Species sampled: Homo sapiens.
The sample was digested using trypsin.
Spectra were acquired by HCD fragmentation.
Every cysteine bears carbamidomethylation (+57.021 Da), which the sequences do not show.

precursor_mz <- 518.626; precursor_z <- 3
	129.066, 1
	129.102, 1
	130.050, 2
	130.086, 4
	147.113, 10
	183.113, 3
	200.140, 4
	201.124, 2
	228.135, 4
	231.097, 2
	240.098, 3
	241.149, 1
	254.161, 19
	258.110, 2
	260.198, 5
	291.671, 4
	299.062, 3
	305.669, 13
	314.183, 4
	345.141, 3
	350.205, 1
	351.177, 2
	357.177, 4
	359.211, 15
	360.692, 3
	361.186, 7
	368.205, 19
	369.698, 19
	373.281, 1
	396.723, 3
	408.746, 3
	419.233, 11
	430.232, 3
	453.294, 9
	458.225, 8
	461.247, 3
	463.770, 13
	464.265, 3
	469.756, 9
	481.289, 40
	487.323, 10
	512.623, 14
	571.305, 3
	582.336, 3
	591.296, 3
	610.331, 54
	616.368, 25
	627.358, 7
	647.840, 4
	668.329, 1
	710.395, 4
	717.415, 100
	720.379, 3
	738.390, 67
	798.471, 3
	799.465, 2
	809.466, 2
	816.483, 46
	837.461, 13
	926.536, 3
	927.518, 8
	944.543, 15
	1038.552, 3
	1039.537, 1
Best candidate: RPNLQ[Deamidated]QVTENLIK
Confidence in the match: secure, 99%
Formula: C67H116N20O22 | Calculated monoisotopic mass: 1552.8573 Da | Matched intensity: 94% | Residues whose order the peaks leave open: R1-P2
Annotation:
	129.066, 1 [unassigned]
	129.102, 1 [y1-H2O+]
	130.050, 2 [unassigned]
	130.086, 4 [y1-NH3+]
	147.113, 10 [y1+]
	183.113, 3 [internal VT-H2O]
	200.140, 4 [internal NL-CO]
	201.124, 2 [internal VT]
	228.135, 4 [internal NL]
	231.097, 2 [internal TE]
	240.098, 3 [unassigned]
	241.149, 1 [b4++]
	254.161, 19 [b2+]
	258.110, 2 [internal Q[Deamidated]Q]
	260.198, 5 [y2+]
	291.671, 4 [unassigned]
	299.062, 3 [unassigned]
	305.669, 13 [b5++]
	314.183, 4 [unassigned]
	345.141, 3 [internal TEN]
	350.205, 1 [y6-H2O++]
	351.177, 2 [b3-NH3+]
	357.177, 4 [internal NLQ[Deamidated]]
	359.211, 15 [y6++]
	360.692, 3 [b6-H2O++]
	361.186, 7 [b6-NH3++]
	368.205, 19 [b3+]
	369.698, 19 [b6++]
	373.281, 1 [y3+]
	396.723, 3 [unassigned]
	408.746, 3 [y7++]
	419.233, 11 [b7++]
	430.232, 3 [unassigned]
	453.294, 9 [a4+]
	458.225, 8 [internal Q[Deamidated]QVT]
	461.247, 3 [b8-NH3++]
	463.770, 13 [y8-H2O++]
	464.265, 3 [b4-NH3+]
	469.756, 9 [b8++]
	481.289, 40 [b4+]
	487.323, 10 [y4+]
	512.623, 14 [parent-H2O+++]
	571.305, 3 [unassigned]
	582.336, 3 [a5+]
	591.296, 3 [b10++]
	610.331, 54 [b5+]
	616.368, 25 [y5+]
	627.358, 7 [unassigned]
	647.840, 4 [b11++]
	668.329, 1 [unassigned]
	710.395, 4 [a6+]
	717.415, 100 [y6+]
	720.379, 3 [b6-H2O+]
	738.390, 67 [b6+]
	798.471, 3 [y7-H2O+]
	799.465, 2 [y7-NH3+]
	809.466, 2 [a7+]
	816.483, 46 [y7+]
	837.461, 13 [b7+]
	926.536, 3 [y8-H2O+]
	927.518, 8 [y8-NH3+]
	944.543, 15 [y8+]
	1038.552, 3 [unassigned]
	1039.537, 1 [unassigned]